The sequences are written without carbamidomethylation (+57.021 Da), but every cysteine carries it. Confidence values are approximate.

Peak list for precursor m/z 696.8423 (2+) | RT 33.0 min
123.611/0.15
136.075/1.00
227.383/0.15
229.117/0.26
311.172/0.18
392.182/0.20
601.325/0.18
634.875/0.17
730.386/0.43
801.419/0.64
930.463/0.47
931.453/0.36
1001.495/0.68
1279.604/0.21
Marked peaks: 730.386: y6, 801.419: y7 +A, 930.463: y8 +E, 1001.495: y9 +A, 1279.604: y11 +DY, 229.117: b2 +ID, 392.182: b3 +Y, 136.075: immonium Y
Peptide candidates:
  IDYAEAENLAQR (prob. 0.99)
Modifications: none; Molecular formula: C59H93N17O22; Theoretical neutral mass: 1391.6681 Da; Mass error: +1.4 ppm; Intensity explained: 77%; Bonds covered: 6 of 11; Measured neutral mass: 1391.670 Da

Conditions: The study covers Escherichia coli and Saccharomyces cerevisiae. The sample: material: recombinant Trx-Pol32 RBM (aa 248-264) fusion protein expressed in E. coli; treatment: in vitro kinase reaction with TAP-tagged Rim11. Protein cleavage by trypsin. Measured on Orbitrap Exploris 480 (HCD).